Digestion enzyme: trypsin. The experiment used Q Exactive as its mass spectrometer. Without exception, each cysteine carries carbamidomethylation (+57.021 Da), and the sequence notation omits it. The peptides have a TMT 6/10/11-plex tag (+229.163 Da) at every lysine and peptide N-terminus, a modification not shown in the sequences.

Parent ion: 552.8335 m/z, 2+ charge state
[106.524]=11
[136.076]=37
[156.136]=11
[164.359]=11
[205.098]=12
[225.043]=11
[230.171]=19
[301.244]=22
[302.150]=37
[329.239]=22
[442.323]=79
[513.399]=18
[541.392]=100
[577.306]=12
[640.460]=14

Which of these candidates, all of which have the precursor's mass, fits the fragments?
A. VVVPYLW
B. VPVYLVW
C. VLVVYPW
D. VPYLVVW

C
b and y ions with a match: 2 for A, 2 for B, 6 for C and 2 for D.

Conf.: near certain
Labelled peaks: 136.076: immonium Y, 205.098: y1+, 230.171: cleaved tag, 301.244: a1+, 302.150: y2+, 329.239: b1+, 442.323: b2+, 513.399: a3+, 541.392: b3+, 640.460: b4+